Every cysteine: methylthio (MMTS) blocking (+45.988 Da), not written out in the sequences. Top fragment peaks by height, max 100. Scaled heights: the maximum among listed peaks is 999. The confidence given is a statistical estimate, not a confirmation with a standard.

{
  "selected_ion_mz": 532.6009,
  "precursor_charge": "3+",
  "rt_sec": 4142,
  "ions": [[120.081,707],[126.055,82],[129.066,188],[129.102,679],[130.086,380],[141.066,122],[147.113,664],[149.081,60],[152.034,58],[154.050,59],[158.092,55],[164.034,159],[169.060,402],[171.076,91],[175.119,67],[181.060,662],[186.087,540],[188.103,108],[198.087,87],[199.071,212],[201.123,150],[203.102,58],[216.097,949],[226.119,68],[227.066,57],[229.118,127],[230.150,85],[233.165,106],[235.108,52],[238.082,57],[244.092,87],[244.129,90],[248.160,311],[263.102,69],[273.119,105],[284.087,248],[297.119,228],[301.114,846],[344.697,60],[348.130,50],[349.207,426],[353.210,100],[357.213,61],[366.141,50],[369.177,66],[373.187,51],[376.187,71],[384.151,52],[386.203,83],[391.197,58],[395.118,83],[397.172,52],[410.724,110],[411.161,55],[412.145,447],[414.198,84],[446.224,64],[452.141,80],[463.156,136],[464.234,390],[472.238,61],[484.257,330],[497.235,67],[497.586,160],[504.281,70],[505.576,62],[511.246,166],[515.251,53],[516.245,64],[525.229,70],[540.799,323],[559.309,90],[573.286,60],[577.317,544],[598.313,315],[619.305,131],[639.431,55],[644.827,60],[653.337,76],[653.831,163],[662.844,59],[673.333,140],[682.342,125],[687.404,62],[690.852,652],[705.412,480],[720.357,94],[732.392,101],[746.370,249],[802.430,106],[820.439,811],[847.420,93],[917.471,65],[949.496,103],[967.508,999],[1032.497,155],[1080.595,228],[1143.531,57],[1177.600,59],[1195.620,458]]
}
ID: SQGQDLFDKLDTTK
Est. probability: 99%
PTMs: none
Chemical formula: C68H110N18O26
Calculated monoisotopic mass: 1594.7839 Da
Error: -1.9 ppm
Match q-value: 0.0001
Source protein: DNA topoisomerase I (AXG93_1247s1150, A0A176WPS1)
Location: 814-827
Species: Marchantia polymorpha
Observed mass: 1594.781 Da
Residues the ladder does not order: S1-Q2
Labelled peaks: 147.113 (y1) | 248.160 (y2) | 349.207 (y3) | 464.234 (y4) | 577.317 (y5) | 705.412 (y6) | 353.210 (y6 2+) | 820.439 (y7) | 410.724 (y7 2+) | 967.508 (y8) | 484.257 (y8 2+) | 1080.595 (y9) | 540.799 (y9 2+) | 1195.620 (y10) | 598.313 (y10 2+) | 690.852 (y12 2+) | 216.097 (b2) | 273.119 (b3) | 129.102 (y1-H2O) | 130.086 (y1-NH3) | 230.150 (y2-H2O) | 446.224 (y4-H2O) | 559.309 (y5-H2O) | 687.404 (y6-H2O) | 344.697 (y6-NH3 2+) | 802.430 (y7-H2O) | 949.496 (y8-H2O) | 1177.600 (y10-H2O) | 653.337 (y11-H2O 2+) | 653.831 (y11-NH3 2+) | 682.342 (y12-NH3 2+) | 746.370 (y13-NH3 2+) | 198.087 (b2-H2O) | 199.071 (b2-NH3) | 384.151 (b4-NH3) | 188.103 (a2) | 158.092 (QG-CO internal) | 186.087 (QG internal) | 201.123 (DL-CO internal) | 203.102 (TT internal) | 229.118 (DL internal) | 235.108 (FD-CO internal) | 244.092 (QD internal) | 244.129 (DK internal) | 263.102 (FD internal) | 301.114 (GQD internal) | 357.213 (DKL internal) | 376.187 (DLF internal) | 391.197 (FDK internal) | 414.198 (GQDL internal) | 472.238 (DKLD internal) | 504.281 (LFDK internal) | 120.081 (imm. F)

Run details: The sample was taken from Marchantia polymorpha. The digesting enzyme was trypsin. Measured on Orbitrap Exploris 480 (HCD).